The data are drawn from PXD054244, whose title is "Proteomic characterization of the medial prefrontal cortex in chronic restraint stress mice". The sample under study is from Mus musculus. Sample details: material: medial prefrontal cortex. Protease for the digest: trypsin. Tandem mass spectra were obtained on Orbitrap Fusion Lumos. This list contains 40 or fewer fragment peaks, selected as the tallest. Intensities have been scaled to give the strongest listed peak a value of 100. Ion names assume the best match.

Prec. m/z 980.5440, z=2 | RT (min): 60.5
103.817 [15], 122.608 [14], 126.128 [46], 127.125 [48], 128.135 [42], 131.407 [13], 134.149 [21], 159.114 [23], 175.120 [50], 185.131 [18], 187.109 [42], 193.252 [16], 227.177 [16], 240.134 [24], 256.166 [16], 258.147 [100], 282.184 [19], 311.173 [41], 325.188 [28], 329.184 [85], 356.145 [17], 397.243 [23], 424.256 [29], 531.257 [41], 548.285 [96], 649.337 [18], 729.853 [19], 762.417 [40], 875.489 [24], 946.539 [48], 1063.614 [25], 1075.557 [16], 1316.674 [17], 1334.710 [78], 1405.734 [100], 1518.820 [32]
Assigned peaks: 175.120 is y1 +R; 548.285 is y4 +PFE; 649.337 is y5 +T; 762.417 is y6 +L; 875.489 is y7 +I; 946.539 is y8 +A; 1334.710 is y12; 1405.734 is y13 +A; 1518.820 is y14 +L; 187.109 is b2 +SV; 258.147 is b3 +A; 329.184 is b4 +A; 531.257 is y4-NH3; 1316.674 is y12-H2O; 240.134 is b3-H2O; 311.173 is b4-H2O; 424.256 is b5-H2O; 159.114 is a2; 185.131 is internal AL; 227.177 is internal LL; 256.166 is internal AAL
Top hit: SVAALLAGTTEAILTPFER
Confidence in the match: high
Also possible: none close
PTMs: none
Chemical formula: C88H146N22O28
Calculated mass: 1959.0677 Da
Precursor mass error: +2.9 ppm
Share of listed intensity explained: 72%
Protein: Mitochondrial nicotinamide adenine dinucleotide transporter SLC25A51 (Slc25a51, Q5HZI9)
Protein's organism: Mus musculus
Precursor neutral mass: 1959.073 Da
Residues the ladder does not order: S1-V2, G8-E11, P16-E18